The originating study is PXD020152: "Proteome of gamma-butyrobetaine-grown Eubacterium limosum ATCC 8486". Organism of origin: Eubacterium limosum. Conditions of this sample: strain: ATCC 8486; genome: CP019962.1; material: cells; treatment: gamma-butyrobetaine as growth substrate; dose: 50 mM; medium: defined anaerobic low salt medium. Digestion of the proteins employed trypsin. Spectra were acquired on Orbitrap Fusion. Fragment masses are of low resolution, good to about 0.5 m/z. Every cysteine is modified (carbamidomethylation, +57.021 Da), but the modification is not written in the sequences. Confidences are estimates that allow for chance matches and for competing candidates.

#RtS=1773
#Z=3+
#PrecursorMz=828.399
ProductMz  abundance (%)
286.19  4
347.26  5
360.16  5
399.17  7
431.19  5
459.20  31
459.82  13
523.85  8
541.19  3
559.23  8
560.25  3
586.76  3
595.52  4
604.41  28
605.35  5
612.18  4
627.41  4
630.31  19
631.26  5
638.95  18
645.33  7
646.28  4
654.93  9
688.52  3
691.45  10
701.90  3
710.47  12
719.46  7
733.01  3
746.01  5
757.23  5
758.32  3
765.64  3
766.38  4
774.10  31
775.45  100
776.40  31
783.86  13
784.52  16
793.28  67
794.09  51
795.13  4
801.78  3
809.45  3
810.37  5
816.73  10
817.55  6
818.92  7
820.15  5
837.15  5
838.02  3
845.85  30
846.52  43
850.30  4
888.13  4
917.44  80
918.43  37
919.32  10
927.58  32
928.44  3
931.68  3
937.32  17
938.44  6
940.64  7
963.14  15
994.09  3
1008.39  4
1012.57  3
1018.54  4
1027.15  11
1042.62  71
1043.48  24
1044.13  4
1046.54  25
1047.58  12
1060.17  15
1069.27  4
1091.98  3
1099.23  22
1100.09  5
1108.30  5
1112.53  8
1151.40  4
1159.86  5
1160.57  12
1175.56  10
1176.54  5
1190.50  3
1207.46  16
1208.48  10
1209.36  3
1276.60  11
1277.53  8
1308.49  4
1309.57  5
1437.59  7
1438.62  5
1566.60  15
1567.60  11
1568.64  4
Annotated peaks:
y3 +SIK	347.26
y7	691.45
y9 +PE	917.44
y9(2+)	459.20
y10 +E	1046.54
y11 +E	1175.56
y12 +T	1276.60
y12(2+)	638.95
y13(2+) +V	688.52
y15(2+) +GN	774.10
y17(2+) +GS	845.85
y18(2+) +Y	927.58
y19(2+) +A	963.14
y20(2+) +Q	1027.15
b4	431.19
b5 +Q	559.23
b6 +A	630.31
b7 +Y	793.28
b8 +G	850.30
b9 +S	937.32
b12 +GNV	1207.46
b13 +T	1308.49
b13(2+)	654.93
b14 +E	1437.59
b14(2+)	719.46
b15 +E	1566.60
b15(2+)	783.86
b20(2+)	1012.57
b22(2+) +LS	1112.53
b5-18	541.19
b12-17	1190.50
b14-18(2+)	710.47
b21-18(2+)	1060.17
b12(2+) or y6	604.41
b5+i	560.25
b6+i	631.26
y9+i	918.43
b9+i	938.44
y10+i	1047.58
y11+i	1176.54
b12+i	1208.48
y12+i	1277.53
b14+i	1438.62
b15+i	1567.60
Putative peptide: TSLEQAYGSGNVTEEPESGSLSIK (prob. 0.99)
Mods: none
Elemental formula: C104H167N27O43
Monoisotopic mass: 2482.1711 Da
Bonds covered: 15 of 23
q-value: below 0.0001
Protein's organism: Eubacterium limosum